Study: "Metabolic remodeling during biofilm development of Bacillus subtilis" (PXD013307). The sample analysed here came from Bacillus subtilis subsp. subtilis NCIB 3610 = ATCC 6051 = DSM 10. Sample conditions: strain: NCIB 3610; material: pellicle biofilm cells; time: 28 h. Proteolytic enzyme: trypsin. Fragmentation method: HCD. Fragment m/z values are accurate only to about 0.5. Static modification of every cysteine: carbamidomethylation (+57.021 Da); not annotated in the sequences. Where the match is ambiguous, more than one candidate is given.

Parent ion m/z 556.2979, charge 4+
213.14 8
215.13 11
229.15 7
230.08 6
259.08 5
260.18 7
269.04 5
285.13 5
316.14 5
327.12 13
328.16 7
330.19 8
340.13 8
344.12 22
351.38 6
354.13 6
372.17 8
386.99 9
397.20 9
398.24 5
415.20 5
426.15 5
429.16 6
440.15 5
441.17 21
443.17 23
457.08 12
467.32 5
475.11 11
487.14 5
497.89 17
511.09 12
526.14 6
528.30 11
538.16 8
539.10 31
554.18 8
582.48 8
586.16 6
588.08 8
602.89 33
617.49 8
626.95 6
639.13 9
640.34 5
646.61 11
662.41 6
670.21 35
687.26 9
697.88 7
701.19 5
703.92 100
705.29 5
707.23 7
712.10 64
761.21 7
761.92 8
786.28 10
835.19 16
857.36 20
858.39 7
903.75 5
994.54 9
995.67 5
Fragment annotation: 703.92 (y18 3+), 712.10 (y12 2+), 670.21 (y17 3+), 602.89 (y15 3+), 857.36 (y7), 497.89 (y8 2+), 835.19 (y14 2+), 475.11 (y12 3+), 215.13 (b2), 646.61 (y16 3+), 786.28 (y6), 639.13 (y5), 397.20 (y3), 994.54 (y8), 554.18 (b5 or y9 2+), 260.18 (y2), 858.39 (y7 isotope), 701.19 (b6), 995.67 (y8 isotope)
Peptide: ITAMHFVPSMLHAFLEHIK
Est. probability: 0.99
Elemental formula: C104H160N26O24S2 | Calculated monoisotopic mass: 2221.1540 Da | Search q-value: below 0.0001 | Species: Bacillus subtilis | Precursor neutral mass: 2221.162 Da | Order taken from the database: P8-L11, L15-E16, I18-K19